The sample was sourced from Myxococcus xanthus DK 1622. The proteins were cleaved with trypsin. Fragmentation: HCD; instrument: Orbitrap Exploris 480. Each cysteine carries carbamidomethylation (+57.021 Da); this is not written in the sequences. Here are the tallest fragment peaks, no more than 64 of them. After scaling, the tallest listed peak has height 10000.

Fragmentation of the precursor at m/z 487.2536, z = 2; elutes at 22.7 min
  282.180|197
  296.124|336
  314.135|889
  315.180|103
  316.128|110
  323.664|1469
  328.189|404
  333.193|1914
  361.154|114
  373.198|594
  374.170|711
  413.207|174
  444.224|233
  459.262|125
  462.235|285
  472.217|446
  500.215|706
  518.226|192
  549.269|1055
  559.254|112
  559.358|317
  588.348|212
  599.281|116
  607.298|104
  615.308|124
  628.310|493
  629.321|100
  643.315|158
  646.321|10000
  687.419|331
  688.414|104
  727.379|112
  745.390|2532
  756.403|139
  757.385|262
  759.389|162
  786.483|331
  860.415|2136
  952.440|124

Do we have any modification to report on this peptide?
No, nothing to report.

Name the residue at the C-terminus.
K, that is, lysine.

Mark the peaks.
333.19 -> y2, 462.24 -> y3, 549.27 -> y4, 646.32 -> y5, 323.66 -> y5^2, 745.39 -> y6, 373.20 -> y6^2, 860.42 -> y7, 328.19 -> b3, 315.18 -> y2-18, 444.22 -> y3-18, 628.31 -> y5-18, 727.38 -> y6-18, 296.12 -> int PSE-18, 314.14 -> int PSE, 316.13 -> int EW, 500.22 -> int PSEW

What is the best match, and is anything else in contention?
LDVPSEWK (99%)

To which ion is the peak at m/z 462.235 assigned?
The peak at m/z 462.235 is the ion y3, which here means the last 3 residues (EWK), charge 1+.

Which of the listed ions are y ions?
y2, y3, y4, y5, y6 and y7.

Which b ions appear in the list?
b3.

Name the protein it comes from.
Uncharacterized protein (MXAN_4157, Q1D4U1), residues 294 to 301.